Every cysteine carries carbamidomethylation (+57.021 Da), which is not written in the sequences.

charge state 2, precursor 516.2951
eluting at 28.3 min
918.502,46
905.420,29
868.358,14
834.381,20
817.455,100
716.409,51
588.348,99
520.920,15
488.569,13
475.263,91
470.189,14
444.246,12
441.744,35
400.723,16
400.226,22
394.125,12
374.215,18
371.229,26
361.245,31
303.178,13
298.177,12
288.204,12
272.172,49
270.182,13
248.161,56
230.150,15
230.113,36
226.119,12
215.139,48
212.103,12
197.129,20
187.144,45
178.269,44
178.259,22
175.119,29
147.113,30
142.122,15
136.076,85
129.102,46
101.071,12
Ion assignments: 101.071 [imm. Q], 175.119 [y1], 187.144 [a2], 197.129 [b2-H2O], 212.103 [internal TQ-H2O], 215.139 [b2], 230.113 [internal TQ], 298.177 [b3-H2O], 303.178 [y3], 374.215 [y4], 400.226 [y8-H2O²⁺], 444.246 [b4], 475.263 [y5], 588.348 [y6], 716.409 [y7], 817.455 [y8], 918.502 [y9]
Candidate peptides:
- ITTQITAGAR - very strong, 99%
Modifications: none | Formula: C43H78N14O15 | Theoretical neutral mass: 1030.5771 Da | Mass error: -1.4 ppm | Backbone bonds with an ion: 8 of 9 | Order taken from the database: G8-A9

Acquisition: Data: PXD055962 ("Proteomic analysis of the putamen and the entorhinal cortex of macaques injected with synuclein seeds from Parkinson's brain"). Conditions of this sample: organism: Papio (baboon). The protein sample was treated with trypsin for digestion. For these measurements the instrument was Orbitrap Fusion Lumos and fragmentation was done by HCD.